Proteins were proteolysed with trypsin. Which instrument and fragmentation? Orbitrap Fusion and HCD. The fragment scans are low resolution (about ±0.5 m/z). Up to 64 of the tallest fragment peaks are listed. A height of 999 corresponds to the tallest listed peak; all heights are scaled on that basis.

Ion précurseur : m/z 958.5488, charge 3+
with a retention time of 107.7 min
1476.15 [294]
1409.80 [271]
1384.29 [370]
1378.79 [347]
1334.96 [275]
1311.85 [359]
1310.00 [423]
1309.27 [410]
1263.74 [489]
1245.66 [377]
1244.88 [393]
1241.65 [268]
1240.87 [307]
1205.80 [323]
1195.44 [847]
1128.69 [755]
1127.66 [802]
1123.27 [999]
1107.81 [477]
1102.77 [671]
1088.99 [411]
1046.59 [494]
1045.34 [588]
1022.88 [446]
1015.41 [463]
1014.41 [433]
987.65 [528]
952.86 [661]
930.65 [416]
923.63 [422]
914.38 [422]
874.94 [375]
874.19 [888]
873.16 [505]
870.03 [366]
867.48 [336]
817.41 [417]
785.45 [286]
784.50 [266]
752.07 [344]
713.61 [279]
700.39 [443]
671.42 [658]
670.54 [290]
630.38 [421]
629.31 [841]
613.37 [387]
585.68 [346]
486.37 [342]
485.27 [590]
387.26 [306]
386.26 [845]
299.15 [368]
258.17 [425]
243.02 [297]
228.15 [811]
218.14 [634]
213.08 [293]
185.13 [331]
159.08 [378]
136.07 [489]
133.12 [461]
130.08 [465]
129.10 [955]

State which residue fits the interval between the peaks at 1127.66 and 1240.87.
The spacing of 113.21 matches leucine or isoleucine (L/I), whose residue mass is 113.08.

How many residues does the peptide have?
27 amino acid residues.

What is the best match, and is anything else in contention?
SAVQVWLKDGIVLSHLINSLAPNSIAK
Assignment confidence: very high
Alternative assignments: none found

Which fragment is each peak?
m/z 129.10: y1-H2O
m/z 218.14: y2
m/z 243.02: b5++
m/z 258.17: b3
m/z 386.26: b4
m/z 387.26: b4 13C
m/z 485.27: b5
m/z 629.31: y6
m/z 630.38: y6 13C
m/z 671.42: b6
m/z 700.39: y7
m/z 784.50: b7
m/z 817.41: b15++
m/z 873.16: y24+++
m/z 874.19: b16++
m/z 930.65: b17++
m/z 952.86: p-H2O+++
m/z 987.65: b18++
m/z 1123.27: b21++
m/z 1127.66: y11
m/z 1195.44: y22++
m/z 1240.87: y12
m/z 1244.88: y23++
m/z 1409.80: b13

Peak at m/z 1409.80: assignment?
The ion at m/z 1409.80 is b13, corresponding to the first 13 residues (SAVQVWLKDGIVL), charge 1+.

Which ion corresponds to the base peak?
m/z 1123.27 = b21++; the first 21 residues (SAVQVWLKDGIVLSHLINSLA), charge 2+.

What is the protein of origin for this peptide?
Transgelin (tagln2.L, A0A1L8FCQ5), residues 51 to 77.